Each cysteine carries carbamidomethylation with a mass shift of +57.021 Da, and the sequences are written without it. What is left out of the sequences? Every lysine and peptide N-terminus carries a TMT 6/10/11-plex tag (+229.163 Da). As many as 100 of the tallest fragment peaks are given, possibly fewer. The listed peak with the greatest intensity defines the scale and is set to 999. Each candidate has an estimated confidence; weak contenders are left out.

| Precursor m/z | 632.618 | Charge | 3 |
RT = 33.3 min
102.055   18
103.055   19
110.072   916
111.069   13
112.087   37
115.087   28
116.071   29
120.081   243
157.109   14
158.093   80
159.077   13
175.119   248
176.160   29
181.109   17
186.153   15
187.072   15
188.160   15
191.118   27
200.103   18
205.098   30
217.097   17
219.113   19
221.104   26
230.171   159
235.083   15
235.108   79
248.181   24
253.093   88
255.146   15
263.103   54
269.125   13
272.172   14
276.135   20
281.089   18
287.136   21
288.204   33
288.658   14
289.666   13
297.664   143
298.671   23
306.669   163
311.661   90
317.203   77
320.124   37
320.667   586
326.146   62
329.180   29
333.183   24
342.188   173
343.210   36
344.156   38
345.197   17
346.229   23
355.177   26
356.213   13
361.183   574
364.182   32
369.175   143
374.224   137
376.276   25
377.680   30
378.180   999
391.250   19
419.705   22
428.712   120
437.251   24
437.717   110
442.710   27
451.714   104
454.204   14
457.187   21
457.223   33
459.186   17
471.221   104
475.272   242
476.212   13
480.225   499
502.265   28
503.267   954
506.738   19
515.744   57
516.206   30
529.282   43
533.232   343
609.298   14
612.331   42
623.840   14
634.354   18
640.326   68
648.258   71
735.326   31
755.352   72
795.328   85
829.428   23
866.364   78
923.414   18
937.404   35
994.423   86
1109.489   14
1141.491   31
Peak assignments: none made
Ranked matches: unknown

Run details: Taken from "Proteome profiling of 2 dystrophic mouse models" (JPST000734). Derived from Mus musculus. Sample details: strain: C57BL/6 background; material: tibialis anterior muscle; health: mixed: healthy and Duchenne muscular dystrophy models; multiplexed genotypes: wild type, mdx, mdx52 (3 mice each); fraction: IEF fraction 24. Proteins were proteolysed with trypsin. Note that the data were acquired on Q Exactive with HCD fragmentation.